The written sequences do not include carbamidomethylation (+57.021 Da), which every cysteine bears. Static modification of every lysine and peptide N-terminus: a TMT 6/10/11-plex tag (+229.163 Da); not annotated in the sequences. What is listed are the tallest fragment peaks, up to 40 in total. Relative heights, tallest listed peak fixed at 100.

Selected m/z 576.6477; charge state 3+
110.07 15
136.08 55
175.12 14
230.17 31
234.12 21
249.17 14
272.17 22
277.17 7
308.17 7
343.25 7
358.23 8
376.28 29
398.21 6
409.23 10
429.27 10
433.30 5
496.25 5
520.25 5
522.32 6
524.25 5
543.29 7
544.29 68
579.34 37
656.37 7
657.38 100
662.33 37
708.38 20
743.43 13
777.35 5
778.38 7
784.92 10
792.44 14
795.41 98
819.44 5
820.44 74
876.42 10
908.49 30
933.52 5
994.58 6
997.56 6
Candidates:
1. QADLYISEGLHPR, confident
Mods: only the fixed ones
Calculated monoisotopic mass: 1726.9205 Da
Error: +0.4 ppm
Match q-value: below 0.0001
Identified fragments:
* 110.07 = Imm-H
* 136.08 = Imm-Y
* 175.12 = y1
* 230.17 = cleaved tag
* 272.17 = y2
* 308.17 = internal GLH
* 358.23 = b1
* 398.21 = y7^2
* 409.23 = y3
* 429.27 = b2
* 522.32 = y4
* 544.29 = b3
* 579.34 = y5
* 657.38 = b4
* 708.38 = y6
* 778.38 = y7-17
* 792.44 = a5
* 795.41 = y7
* 820.44 = b5
* 908.49 = y8
* 933.52 = b6

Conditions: The sample comes from Felis catus. The sample: material: kidney medulla. Protein digestion was performed with trypsin. Run on Orbitrap Fusion Lumos.